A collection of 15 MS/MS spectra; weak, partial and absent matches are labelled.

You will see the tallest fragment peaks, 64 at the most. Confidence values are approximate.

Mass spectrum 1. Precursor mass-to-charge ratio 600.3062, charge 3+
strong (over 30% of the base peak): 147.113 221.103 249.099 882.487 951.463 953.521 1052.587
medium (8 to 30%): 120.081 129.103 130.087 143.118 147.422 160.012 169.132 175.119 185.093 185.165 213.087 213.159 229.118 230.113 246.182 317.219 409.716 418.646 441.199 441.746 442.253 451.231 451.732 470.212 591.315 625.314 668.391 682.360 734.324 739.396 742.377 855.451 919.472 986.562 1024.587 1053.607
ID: TGATGATGATGATIPNGAPGR, less likely
Ions assigned: y1 175.119, y9 882.487, y9 2+ 441.746, y10 953.521, b3 230.113

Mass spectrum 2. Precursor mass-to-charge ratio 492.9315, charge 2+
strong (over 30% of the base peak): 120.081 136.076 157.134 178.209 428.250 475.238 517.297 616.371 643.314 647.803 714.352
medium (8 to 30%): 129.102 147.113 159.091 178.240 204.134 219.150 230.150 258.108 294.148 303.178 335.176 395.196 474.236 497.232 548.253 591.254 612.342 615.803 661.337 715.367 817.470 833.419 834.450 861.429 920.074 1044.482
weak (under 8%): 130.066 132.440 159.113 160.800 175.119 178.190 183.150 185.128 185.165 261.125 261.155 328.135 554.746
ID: none found

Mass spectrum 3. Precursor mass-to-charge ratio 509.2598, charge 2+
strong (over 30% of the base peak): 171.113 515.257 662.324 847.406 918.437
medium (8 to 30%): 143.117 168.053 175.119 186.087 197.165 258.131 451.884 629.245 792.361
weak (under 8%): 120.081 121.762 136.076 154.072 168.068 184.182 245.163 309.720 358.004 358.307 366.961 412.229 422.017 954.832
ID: VAGQFPQDR, highly likely
Modifications: none | Chemical formula: C44H68N14O14 | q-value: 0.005 | Residues the ladder does not order: G3-Q4, P6-D8
Ions assigned: y1 175.119, y4 515.257, y4 2+ 258.131, y5 662.324, y7 847.406, y8 918.437, b2 171.113, a2 143.117, int GQ 186.087, imm. F 120.081

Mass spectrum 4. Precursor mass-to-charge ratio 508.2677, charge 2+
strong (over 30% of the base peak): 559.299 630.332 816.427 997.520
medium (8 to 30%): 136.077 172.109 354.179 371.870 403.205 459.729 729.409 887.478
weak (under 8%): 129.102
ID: QASVAGVGGGGR, almost certain
Modifications: none | Chemical formula: C40H70N16O15 | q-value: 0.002 | Protein match: Protein-serine/threonine kinase (LOC113507471, A0A7E5WZ20) | Residues the ladder does not order: G6-V7, G8-R12
Ions assigned: y5 403.205, y7 559.299, y8 630.332, y9 729.409, y10 816.427, y11 887.478, a2 172.109

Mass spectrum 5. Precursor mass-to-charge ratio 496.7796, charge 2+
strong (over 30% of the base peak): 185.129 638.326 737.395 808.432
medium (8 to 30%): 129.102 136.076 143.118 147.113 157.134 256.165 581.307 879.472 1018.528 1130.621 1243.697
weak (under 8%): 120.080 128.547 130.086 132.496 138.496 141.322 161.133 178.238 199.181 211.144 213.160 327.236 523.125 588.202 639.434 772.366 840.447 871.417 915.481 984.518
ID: LAAVGASFTR, highly likely
Modifications: none | Chemical formula: C44H73N13O13 | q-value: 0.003 | Residues the ladder does not order: A6-R10
Ions assigned: y5 581.307, y6 638.326, y7 737.395, y8 808.432, y9 879.472, b2 185.129, b3 256.165, a2 157.134, imm. F 120.080

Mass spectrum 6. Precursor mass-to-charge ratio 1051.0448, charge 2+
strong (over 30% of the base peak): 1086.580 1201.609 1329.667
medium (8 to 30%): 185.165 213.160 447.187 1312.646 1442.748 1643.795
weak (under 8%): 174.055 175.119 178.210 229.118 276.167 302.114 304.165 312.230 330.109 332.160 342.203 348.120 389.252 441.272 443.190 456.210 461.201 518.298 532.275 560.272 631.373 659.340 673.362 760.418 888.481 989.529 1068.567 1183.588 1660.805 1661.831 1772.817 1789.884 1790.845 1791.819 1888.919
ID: no peptide assigned

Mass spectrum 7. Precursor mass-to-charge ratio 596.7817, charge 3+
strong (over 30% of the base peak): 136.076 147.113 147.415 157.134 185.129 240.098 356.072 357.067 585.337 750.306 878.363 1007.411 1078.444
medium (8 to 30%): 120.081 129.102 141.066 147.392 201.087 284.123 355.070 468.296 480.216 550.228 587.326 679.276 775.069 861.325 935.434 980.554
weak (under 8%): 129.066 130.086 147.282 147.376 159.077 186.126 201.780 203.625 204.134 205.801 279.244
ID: none found

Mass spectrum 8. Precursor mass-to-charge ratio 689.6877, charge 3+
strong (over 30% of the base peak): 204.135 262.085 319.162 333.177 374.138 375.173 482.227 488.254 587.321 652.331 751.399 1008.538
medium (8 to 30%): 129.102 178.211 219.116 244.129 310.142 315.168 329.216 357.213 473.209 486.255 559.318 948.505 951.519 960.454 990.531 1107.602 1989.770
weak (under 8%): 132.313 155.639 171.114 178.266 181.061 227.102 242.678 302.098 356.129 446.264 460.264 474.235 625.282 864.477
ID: no peptide assigned

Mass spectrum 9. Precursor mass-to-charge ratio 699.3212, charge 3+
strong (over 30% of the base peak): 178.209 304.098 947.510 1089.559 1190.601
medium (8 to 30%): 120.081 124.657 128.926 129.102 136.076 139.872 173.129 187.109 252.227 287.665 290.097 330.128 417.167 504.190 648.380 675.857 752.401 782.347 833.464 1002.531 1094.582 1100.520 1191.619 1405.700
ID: no peptide assigned

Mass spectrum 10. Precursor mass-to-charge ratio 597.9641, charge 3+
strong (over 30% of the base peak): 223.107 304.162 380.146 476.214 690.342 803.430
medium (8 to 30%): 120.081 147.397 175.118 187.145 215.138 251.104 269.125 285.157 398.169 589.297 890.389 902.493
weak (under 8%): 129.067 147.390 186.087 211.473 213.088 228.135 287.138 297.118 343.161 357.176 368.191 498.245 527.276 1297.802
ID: no confident match

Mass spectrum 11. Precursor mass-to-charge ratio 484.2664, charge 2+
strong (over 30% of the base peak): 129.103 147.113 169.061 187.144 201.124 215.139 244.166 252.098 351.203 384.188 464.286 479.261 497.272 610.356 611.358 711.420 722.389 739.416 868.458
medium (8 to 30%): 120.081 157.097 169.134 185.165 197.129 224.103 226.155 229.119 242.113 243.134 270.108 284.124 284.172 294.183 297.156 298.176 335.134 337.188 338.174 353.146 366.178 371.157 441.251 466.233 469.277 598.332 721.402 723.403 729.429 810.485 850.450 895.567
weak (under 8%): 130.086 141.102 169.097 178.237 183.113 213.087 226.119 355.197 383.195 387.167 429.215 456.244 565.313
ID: VEQFIGFK, almost certain
Modifications: none | Chemical formula: C47H70N10O12 | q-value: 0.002 | Protein match: protein xylosyltransferase (LOC113495808, A0A7E5VQZ4) | Residues the ladder does not order: none
Ions assigned: y1 147.113, y2 294.183, y3 351.203, y4 464.286, y5 611.358, y6 739.416, y7 868.458, b2 229.119, y1-H2O 129.103, y1-NH3 130.086, y6-NH3 722.389, y7-H2O 850.450, a2 201.124, imm. F 120.081

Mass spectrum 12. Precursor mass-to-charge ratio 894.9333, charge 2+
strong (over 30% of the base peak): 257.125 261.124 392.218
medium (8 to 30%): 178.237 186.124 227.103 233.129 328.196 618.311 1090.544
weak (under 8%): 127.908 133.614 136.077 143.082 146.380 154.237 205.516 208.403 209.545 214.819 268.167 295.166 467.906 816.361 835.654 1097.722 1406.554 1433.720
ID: unknown

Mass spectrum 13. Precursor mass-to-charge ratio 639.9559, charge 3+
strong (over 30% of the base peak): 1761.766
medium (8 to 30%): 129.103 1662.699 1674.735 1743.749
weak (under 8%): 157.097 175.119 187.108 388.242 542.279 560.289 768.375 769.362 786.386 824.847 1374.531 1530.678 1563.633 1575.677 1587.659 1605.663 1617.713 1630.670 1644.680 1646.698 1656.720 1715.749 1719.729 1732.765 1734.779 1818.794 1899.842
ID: unidentified

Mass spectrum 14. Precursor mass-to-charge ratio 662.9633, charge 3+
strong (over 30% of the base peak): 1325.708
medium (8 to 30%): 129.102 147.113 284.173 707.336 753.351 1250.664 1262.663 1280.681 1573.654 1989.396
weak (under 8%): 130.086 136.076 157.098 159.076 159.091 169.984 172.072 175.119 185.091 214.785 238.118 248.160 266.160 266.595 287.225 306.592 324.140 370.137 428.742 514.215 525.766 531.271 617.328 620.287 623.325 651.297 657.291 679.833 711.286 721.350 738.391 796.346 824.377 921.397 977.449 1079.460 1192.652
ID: EGNSWHWLSHTESGMTK, highly likely
Modifications: none | Chemical formula: C86H123N25O28S | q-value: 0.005 | Residues the ladder does not order: E1-W5, W7-L8, S9-H10, T11-M15
Ions assigned: y1 147.113, y2 248.160, y7 753.351, y9 977.449, y12 2+ 707.336, b6 711.286, y1-H2O 129.102, y1-NH3 130.086, b4-H2O 370.137, b9-H2O 1079.460, b14-NH3 2+ 796.346, a2 159.076, p-NH3 3+ 657.291, imm. W 159.091

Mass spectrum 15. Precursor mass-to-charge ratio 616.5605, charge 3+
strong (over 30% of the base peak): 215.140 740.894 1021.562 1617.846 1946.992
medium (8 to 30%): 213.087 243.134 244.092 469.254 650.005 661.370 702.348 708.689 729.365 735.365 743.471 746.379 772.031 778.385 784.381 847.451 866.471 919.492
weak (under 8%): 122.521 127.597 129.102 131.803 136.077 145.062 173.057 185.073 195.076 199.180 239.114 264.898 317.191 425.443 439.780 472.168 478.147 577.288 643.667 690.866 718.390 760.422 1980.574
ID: unidentified

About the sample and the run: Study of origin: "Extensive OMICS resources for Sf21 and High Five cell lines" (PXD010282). Species in the dataset: Spodoptera frugiperda and Trichoplusia ni. The enzyme used for digestion was trypsin. Peaks come from MaxQuant's processed lists, in which most multiply charged fragments are given as 1+.